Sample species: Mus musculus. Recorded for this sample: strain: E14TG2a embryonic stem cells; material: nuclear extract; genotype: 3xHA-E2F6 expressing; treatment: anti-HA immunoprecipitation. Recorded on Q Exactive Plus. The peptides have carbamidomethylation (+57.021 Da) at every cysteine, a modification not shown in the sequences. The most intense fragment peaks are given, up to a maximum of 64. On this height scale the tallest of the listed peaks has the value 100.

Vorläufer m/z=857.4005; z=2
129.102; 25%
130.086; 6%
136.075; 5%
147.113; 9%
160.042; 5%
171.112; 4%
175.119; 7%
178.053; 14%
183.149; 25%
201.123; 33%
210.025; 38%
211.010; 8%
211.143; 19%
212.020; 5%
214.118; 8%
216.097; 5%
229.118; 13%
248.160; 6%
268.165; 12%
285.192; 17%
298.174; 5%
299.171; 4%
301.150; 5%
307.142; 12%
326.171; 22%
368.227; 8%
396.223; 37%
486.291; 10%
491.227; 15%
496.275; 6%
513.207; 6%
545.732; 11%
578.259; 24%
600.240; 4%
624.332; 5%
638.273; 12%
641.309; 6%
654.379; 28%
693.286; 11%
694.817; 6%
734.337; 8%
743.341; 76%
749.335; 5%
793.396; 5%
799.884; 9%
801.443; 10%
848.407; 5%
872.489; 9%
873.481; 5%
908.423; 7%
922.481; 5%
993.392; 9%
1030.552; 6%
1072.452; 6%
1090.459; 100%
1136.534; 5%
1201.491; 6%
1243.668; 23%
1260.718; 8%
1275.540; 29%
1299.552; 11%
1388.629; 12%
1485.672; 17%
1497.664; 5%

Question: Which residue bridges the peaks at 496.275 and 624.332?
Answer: The distance between the peaks is 128.057, which fits the residue mass of glutamine (Q), 128.059.

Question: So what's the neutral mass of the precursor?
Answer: 1712.786 Da, the result of (m/z minus 1.00728) times 2.

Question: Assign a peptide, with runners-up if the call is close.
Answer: DLPLGQPHYDSPSCK
Confidence: 99%
Alternatives: none

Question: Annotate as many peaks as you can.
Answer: 129.102 [y1-H2O+]; 130.086 [y1-NH3+]; 136.075 [immonium Y]; 147.113 [y1+]; 171.112 [int. LG]; 183.149 [int. LP-CO]; 201.123 [a2+]; 211.143 [int. LP]; 229.118 [b2+]; 268.165 [int. PLG]; 298.174 [a3+]; 299.171 [int. LGQ]; 307.142 [y2+]; 326.171 [b3+]; 396.223 [int. PLGQ]; 491.227 [y4+]; 496.275 [b5+]; 513.207 [int. PHYD]; 545.732 [y9++]; 578.259 [y5+]; 600.240 [int. PHYDS]; 624.332 [b6+]; 638.273 [y11++]; 693.286 [y6+]; 694.817 [y12++]; 734.337 [y13-H2O++]; 743.341 [y13++]; 799.884 [y14++]; 1072.452 [y9-H2O+]; 1090.459 [y9+]; 1136.534 [b10+]; 1201.491 [y10-NH3+]; 1275.540 [y11+]; 1388.629 [y12+]; 1485.672 [y13+]

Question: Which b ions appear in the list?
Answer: b2, b3, b5, b6 and b10.

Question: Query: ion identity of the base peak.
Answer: Identity of m/z 1090.459: y9+ - the last 9 residues (PHYDSPSCK), charge 1+.